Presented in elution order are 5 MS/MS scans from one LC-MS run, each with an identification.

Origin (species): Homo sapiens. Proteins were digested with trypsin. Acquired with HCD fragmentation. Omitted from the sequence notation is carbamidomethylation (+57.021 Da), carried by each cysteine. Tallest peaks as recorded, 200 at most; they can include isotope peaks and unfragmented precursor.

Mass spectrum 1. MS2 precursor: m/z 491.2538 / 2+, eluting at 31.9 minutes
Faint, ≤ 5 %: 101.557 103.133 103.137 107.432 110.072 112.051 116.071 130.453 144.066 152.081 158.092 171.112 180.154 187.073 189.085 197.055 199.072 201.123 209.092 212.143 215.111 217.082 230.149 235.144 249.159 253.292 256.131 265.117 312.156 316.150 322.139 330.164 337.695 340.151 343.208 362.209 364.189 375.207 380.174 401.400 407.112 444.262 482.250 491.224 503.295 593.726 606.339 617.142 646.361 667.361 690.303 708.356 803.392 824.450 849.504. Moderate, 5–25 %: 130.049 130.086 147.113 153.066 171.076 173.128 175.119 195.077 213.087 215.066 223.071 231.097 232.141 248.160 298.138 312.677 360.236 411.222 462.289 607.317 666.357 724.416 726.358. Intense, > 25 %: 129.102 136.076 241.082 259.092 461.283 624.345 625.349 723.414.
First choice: [Acetyl]-DTVYTKGR - near certain, 99%
Calculated monoisotopic mass: 980.4927 Da | Precursor error: +0.3 ppm | Protein: Beta-casein (CSN2, P05814) | Observed mass: 980.493 Da | Stretches of unproven order: D1-T2
Ion assignments: y5+ (624.35), y4+ (461.28), y6+ (723.41), b2-H2O+ (241.08), b2+ (259.09), y5+ isotope (625.35), imm Y (136.08), a2+ (231.10), y6+ isotope (724.42), y1+ (175.12), y5++ (312.68), a1+ (130.05), y3+ (360.24), internal-TV-CO (173.13), y2+ (232.14), y5-NH3+ (607.32), y4+ isotope (462.29), y6++ (362.21), internal-TK (230.15), internal-TV (201.12), y3-NH3+ (343.21), a3+ (330.16), y5-H2O+ (606.34), internal-YT (265.12), p-H2O++ (482.25), b3-H2O+ (340.15), internal-TVY (364.19), y1-NH3+ (158.09), y2-NH3+ (215.11)

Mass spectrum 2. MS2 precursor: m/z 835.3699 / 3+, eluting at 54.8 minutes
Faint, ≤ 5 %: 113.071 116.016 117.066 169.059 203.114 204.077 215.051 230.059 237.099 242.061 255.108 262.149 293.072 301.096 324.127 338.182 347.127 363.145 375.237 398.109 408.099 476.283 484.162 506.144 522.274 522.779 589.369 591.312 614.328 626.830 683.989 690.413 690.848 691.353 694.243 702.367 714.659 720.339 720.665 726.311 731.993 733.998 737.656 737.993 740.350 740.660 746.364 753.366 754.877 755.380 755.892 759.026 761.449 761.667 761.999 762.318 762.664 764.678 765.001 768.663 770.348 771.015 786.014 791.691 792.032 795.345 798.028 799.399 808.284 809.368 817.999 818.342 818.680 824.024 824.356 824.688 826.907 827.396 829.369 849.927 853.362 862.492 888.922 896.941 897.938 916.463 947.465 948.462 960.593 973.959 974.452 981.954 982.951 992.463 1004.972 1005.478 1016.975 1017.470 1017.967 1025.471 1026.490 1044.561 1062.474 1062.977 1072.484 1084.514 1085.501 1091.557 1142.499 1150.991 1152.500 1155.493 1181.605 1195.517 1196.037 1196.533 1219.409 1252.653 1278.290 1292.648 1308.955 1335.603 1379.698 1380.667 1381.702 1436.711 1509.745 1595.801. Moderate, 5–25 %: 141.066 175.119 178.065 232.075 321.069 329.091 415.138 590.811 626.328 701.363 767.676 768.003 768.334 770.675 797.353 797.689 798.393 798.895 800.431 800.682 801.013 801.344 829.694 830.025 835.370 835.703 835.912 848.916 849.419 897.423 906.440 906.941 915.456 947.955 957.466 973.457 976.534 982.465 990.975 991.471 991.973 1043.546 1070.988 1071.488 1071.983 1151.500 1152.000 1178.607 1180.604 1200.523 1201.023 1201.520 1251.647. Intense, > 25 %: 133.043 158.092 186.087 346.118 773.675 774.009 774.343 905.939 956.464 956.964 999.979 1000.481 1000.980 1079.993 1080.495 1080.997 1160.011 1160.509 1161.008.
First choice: NACCSTNTSQEAHKDVSYLYR - near certain, 99%
Calculated monoisotopic mass: 2503.0856 Da | Precursor error: +0.9 ppm | Protein: Folate receptor alpha (FOLR1, P15328) | Observed mass: 2503.088 Da | Stretches of unproven order: Y18-L19
Ion assignments: y18++ isotope (1080.50), y18++ (1079.99), y17++ (999.98), y17++ isotope (1000.48), y19++ isotope (1160.51), y19++ (1160.01), y16++ (956.46), y19+++ isotope (774.01), y18++ 2nd isotope (1081.00), a2+ (158.09), imm C(cam) (133.04), y16++ isotope (956.96), y15++ (905.94), y19++ 2nd isotope (1161.01), y19+++ (773.68), y17++ 2nd isotope (1000.98), b3+ (346.12), b2+ (186.09), y19+++ 2nd isotope (774.34), y15++ isotope (906.44), y14++ (848.92), y13++ (798.39), y18-NH3++ (1071.49), y14++ isotope (849.42), y13++ isotope (798.90), y16++ 2nd isotope (957.47), y7+ (915.46), y18-NH3++ isotope (1071.98), y17-NH3++ (991.47), p+++ (835.37), p+++ isotope (835.70), y8+ (1043.55), internal-CC (321.07), y6+ (800.43), y19-NH3++ isotope (1152.00), y15++ 2nd isotope (906.94), p-NH3+++ (829.69), y9+ (1180.60), y9++ (590.81), y10+ (1251.65), b3-NH3+ (329.09), y17-NH3++ isotope (991.97), y19-NH3++ (1151.50), p-NH3+++ isotope (830.03), y16-NH3++ (947.96), y17-H2O++ (990.98), y20+++ isotope (797.69), y10++ (626.33), y5+ (701.36), y20+++ (797.35), y15-NH3++ (897.42), internal-AC (232.08), y18-H2O++ (1070.99), y1+ (175.12), y7+ isotope (916.46), y11++ (690.85), y14++ 2nd isotope (849.93), y12++ (754.88), y18-NH3++ 2nd isotope (1072.48), b4+ (506.14), y9+ isotope (1181.61), y10+ isotope (1252.65), y15-H2O++ (896.94), y12++ isotope (755.38), y19-NH3++ 2nd isotope (1152.50), y16-H2O++ (947.47), y16-NH3++ isotope (948.46), y12-NH3++ (746.36), internal-CCS (408.10), y11++ isotope (691.35), internal-CC-CO (293.07), y9++ isotope (591.31), y2+ (338.18), y10++ isotope (626.83), p-H2O+++ (829.37), y20+++ 2nd isotope (798.03), y13++ 2nd isotope (799.40), y8++ (522.27), y5+ isotope (702.37), y8++ isotope (522.78), y20++ (1195.52), b2-NH3+ (169.06), y4+ (614.33)

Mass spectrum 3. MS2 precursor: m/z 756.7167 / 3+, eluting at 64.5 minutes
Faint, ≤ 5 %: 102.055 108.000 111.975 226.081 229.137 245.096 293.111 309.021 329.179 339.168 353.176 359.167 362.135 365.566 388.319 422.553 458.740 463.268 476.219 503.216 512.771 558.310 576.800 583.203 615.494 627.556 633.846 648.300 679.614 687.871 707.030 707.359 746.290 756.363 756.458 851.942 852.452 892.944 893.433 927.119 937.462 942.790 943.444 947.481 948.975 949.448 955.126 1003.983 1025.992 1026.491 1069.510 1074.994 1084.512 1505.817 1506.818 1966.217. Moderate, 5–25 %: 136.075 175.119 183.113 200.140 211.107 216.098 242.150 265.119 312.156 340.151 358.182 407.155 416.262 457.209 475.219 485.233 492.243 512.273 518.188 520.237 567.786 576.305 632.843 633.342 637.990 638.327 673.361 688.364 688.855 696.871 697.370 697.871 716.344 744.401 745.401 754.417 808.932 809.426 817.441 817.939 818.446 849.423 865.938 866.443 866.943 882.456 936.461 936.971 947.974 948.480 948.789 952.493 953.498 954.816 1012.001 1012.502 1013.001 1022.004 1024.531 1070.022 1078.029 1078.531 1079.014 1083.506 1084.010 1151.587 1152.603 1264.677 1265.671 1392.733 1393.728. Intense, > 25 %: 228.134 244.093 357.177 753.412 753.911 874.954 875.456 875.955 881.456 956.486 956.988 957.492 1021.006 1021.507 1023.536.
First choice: LNEYN[Deamidated]QLQLQAAHAQEQIR - very likely, 95%; alternatively LNEYNQ[Deamidated]LQLQAAHAQEQIR - long shot, 5%
The fragments leave the site open.
Calculated monoisotopic mass: 2267.1295 Da | Precursor error: -0.5 ppm | Protein: Alpha-S1-casein (CSN1S1, P47710) | Observed mass: 2267.128 Da | Stretches of unproven order: Q15-E16, Q17-I18
Ion assignments, taking the likeliest candidate: y15++ (874.95), y15++ isotope (875.46), y16++ (956.49), y16++ isotope (956.99), b2+ (228.13), y13++ (753.41), b3+ (357.18), y13++ isotope (753.91), internal-NE (244.09), y15++ 2nd isotope (875.96), y17++ isotope (1021.51), y7+ (881.46), y17++ (1021.01), y16++ 2nd isotope (957.49), y9+ (1023.54), y10+ (1151.59), y8+ (952.49), y6+ (744.40), y15-NH3++ (866.44), y12++ (696.87), y14++ (817.44), y11++ (632.84), y14++ isotope (817.94), b2-NH3+ (211.11), y17++ 2nd isotope (1022.00), b3-NH3+ (340.15), y11+ (1264.68), y15-NH3++ isotope (866.94), internal-NEY (407.16), y5+ (673.36), y11++ isotope (633.34), y13++ 2nd isotope (754.42), y17-H2O++ isotope (1012.50), imm Y (136.08), y12++ isotope (697.37), y17-H2O++ (1012.00), y18++ isotope (1078.53), y11+ isotope (1265.67), y12+ (1392.73), internal-QL (242.15), a2+ (200.14), y12-NH3++ (688.36), y14-NH3++ (808.93), y7+ isotope (882.46), y8+ isotope (953.50), y9+ isotope (1024.53), b3+ isotope (358.18), y18++ (1078.03), y6+ isotope (745.40), y16+++ (637.99), y17-H2O++ 2nd isotope (1013.00), internal-NE-CO (216.10), y16-NH3++ isotope (948.48), y14++ 2nd isotope (818.45), a4+ (492.24), internal-EY-CO (265.12), y10-NH3++ (567.79), internal-N[Deamidated]QLQ (485.23), y3+ (416.26), y16-NH3++ (947.97), y12++ 2nd isotope (697.87), b4+ (520.24), y16+++ isotope (638.33), y12+ isotope (1393.73), y9++ (512.27), y10++ (576.31), y1+ (175.12), y16-H2O++ (947.48), b4-NH3+ (503.22), internal-NE-H2O (226.08), y12-H2O++ (687.87), y16-NH3++ 2nd isotope (948.98), a3+ (329.18), y9++ isotope (512.77), y13+ isotope (1506.82), y13+ (1505.82), b2+ isotope (229.14), y18-NH3++ (1069.51), internal-EY (293.11), y11++ 2nd isotope (633.85), b6-NH3+ (746.29), imm E (102.06), internal-NE isotope (245.10), b3-H2O+ (339.17)

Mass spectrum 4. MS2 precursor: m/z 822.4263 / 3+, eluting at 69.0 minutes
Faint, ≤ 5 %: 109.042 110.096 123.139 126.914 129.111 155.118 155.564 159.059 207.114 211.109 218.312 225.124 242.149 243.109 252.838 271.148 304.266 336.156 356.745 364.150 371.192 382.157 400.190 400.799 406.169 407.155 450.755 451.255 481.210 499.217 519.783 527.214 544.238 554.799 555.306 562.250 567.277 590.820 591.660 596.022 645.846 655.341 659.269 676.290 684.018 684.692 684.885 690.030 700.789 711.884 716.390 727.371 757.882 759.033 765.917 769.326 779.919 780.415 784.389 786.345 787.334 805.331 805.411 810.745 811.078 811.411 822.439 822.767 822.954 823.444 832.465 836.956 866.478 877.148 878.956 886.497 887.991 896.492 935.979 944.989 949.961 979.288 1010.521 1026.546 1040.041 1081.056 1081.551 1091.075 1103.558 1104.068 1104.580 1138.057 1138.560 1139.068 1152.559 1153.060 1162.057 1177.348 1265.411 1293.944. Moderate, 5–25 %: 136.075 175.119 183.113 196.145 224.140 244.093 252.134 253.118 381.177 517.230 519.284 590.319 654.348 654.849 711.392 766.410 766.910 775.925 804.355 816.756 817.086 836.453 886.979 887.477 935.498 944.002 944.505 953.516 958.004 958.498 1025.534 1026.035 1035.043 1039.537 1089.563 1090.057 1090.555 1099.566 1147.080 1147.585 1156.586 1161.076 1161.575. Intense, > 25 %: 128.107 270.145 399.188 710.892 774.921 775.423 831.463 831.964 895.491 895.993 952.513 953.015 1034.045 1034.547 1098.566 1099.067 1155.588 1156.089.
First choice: [Acetyl]-LNEYNQLQLQAAHAQEQIRR - near certain, 99%
Calculated monoisotopic mass: 2464.2571 Da | Precursor error: -0.0 ppm | Protein: Alpha-S1-casein (CSN1S1, P47710) | Observed mass: 2464.257 Da | Stretches of unproven order: A14-R19
Ion assignments: y16++ (952.51), y16++ isotope (953.02), y17++ isotope (1034.55), y18++ isotope (1099.07), y17++ (1034.05), y18++ (1098.57), y14++ (831.46), y13++ (774.92), a1+ (128.11), y15++ (895.49), y14++ isotope (831.96), y19++ isotope (1156.09), y13++ isotope (775.42), y19++ (1155.59), y15++ isotope (895.99), b3+ (399.19), y12++ (710.89), b2+ (270.15), b2-H2O+ (252.13), y18++ 2nd isotope (1099.57), y18-NH3++ (1090.06), y16-NH3++ (944.00), y18-NH3++ isotope (1090.56), y17++ 2nd isotope (1035.04), y16++ 2nd isotope (953.52), y12++ isotope (711.39), y16-NH3++ isotope (944.51), y11++ (654.35), y15-NH3++ (886.98), y17-NH3++ (1025.53), y17-NH3++ isotope (1026.04), p-NH3+++ (816.76), y18-H2O++ (1089.56), y19++ 2nd isotope (1156.59), y19-NH3++ (1147.08), y10++ (590.32), b3-H2O+ (381.18), y13-NH3++ (766.41), imm Y (136.08), y15-NH3++ isotope (887.48), y13++ 2nd isotope (775.93), b2-NH3+ (253.12), y11++ isotope (654.85), y1+ (175.12), internal-NE (244.09), y13-NH3++ isotope (766.91), p-NH3+++ isotope (817.09), y19-NH3++ isotope (1147.59), b6+ (804.36), y8++ (519.28), y14++ 2nd isotope (832.47), y7++ (450.76), y9++ (554.80), b3-NH3+ (382.16), y10++ isotope (590.82), internal-NEY (407.16), y15++ 2nd isotope (896.49), b5+ (676.29), a2+ (242.15), a3+ (371.19), y13-H2O++ (765.92), b4+ (562.25), b3+ isotope (400.19), internal-NQ (243.11), b5-NH3+ (659.27), b4-H2O+ (544.24), y8++ isotope (519.78), b6-H2O+ (786.35), b2+ isotope (271.15), y7++ isotope (451.26), internal-YNQ (406.17), a1+ isotope (129.11)

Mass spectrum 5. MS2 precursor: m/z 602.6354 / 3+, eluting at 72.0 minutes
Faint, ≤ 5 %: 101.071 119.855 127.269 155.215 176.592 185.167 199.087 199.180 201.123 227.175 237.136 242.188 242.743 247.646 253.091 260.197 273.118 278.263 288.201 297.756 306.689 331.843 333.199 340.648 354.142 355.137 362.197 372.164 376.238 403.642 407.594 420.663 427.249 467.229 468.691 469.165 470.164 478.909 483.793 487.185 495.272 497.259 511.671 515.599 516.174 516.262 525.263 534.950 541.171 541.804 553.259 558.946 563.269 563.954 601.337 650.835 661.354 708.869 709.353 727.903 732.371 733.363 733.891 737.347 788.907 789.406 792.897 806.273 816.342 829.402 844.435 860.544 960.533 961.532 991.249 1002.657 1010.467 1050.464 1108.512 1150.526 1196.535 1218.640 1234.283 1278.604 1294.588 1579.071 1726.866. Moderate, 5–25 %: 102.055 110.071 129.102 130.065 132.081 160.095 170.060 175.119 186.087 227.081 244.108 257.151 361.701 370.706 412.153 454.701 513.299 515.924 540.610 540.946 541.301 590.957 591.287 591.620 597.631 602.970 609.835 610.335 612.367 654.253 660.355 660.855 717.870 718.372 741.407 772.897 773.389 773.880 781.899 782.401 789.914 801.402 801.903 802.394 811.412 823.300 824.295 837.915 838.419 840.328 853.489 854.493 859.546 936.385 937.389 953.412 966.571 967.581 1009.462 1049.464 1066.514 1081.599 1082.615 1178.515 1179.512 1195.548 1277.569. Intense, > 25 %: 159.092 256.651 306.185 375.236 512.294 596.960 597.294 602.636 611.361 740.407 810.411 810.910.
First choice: WGQDTHDLLEVHSLR - near certain, 99%
Calculated monoisotopic mass: 1804.8856 Da | Precursor error: -0.7 ppm | Protein: S-acyl fatty acid synthase thioesterase, medium chain (OLAH, Q9NV23) | Observed mass: 1804.884 Da | Stretches of unproven order: none
Ion assignments: p-NH3+++ (596.96), imm W (159.09), p-NH3+++ isotope (597.29), y14++ (810.41), y14++ isotope (810.91), y4+ (512.29), y6+ (740.41), y4++ (256.65), y3+ (375.24), y5+ (611.36), p+++ (602.64), y5++ (306.19), imm H (110.07), y7+ (853.49), y9+ (1081.60), b8-NH3+ (936.39), p+++ isotope (602.97), y11++ (660.36), b10-NH3+ (1178.52), y12++ (717.87), b7-NH3+ (823.30), b9-NH3+ (1049.46), y10++ (609.84), y8+ (966.57), b7-NH3++ (412.15), y13-NH3++ (773.39), y6+ isotope (741.41), p-NH3+++ 2nd isotope (597.63), y4+ isotope (513.30), y10++ isotope (610.34), y12++ isotope (718.37), y14+++ (540.61), y11++ isotope (660.86), y14+++ isotope (540.95), y13++ isotope (782.40), b10-NH3+ isotope (1179.51), y1+ (175.12), y13++ (781.90), imm E (102.06), b8-NH3+ isotope (937.39), y6++ (370.71), y13-H2O++ (772.90), b10+ (1195.55), y14-NH3++ (801.90), b8+ (953.41), b2+ (244.11), y4++ isotope (257.15), b7+ (840.33), y8+ isotope (967.58), y5+ isotope (612.37), y14-H2O++ (801.40), y6-H2O++ (361.70), y14++ 2nd isotope (811.41), b11-NH3+ (1277.57), y9++ (541.30), internal-GQ (186.09), y7+ isotope (854.49), imm W isotope (160.10), y5++ isotope (306.69), y8++ (483.79), y7++ (427.25), y2+ (288.20), imm Q (101.07), internal-LL (227.18), b9-NH3+ isotope (1050.46), internal-HD (253.09), y12-NH3++ (709.35), b4-NH3+ (470.16), y9++ isotope (541.80), y12-H2O++ (708.87), y11++ 2nd isotope (661.35), internal-VH (237.14), internal-SL (201.12), y4-NH3+ (495.27), internal-LL-CO (199.18), b7++ (420.66), y3+ isotope (376.24), y4-H2O++ (247.65), internal-DTHD (469.17), b8-NH3++ (468.69), internal-DTH (354.14), y6-NH3++ (362.20), b3+ (372.16), b3-NH3+ (355.14)